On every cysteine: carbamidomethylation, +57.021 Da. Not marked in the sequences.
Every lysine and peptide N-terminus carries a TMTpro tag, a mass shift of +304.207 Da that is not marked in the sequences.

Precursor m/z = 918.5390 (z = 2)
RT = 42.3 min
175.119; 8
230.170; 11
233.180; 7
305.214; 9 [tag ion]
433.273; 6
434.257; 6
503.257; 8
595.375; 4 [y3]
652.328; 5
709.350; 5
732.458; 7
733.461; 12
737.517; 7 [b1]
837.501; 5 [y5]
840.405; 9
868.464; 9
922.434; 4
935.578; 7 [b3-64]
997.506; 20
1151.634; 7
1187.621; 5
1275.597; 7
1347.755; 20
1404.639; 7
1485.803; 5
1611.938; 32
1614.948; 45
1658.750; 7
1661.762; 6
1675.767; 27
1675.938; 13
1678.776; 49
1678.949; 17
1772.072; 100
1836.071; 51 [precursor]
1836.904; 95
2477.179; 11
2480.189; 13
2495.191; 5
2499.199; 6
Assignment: KM(+15.99)DELGSK
Certainty: fairly high, 90%
PTMs: oxidation on M2
Molecular formula: C61[13C]21H141N13[15N]6O24S
Bond coverage: 3 of 7
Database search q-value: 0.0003
Precursor neutral mass: 1835.063 Da
Order taken from the database: M2-D3, E4-L5, G6-K8

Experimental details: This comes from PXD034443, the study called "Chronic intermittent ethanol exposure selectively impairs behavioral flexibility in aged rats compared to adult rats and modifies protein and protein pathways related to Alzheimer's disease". The sample was taken from Rattus norvegicus. The sample: material: hippocampus; time: aged (70 weeks old at start); tmt mix: ethanol gavage and water gavage rats; fraction: 8. Digestion protease: trypsin. Acquisition was done on Q Exactive HF.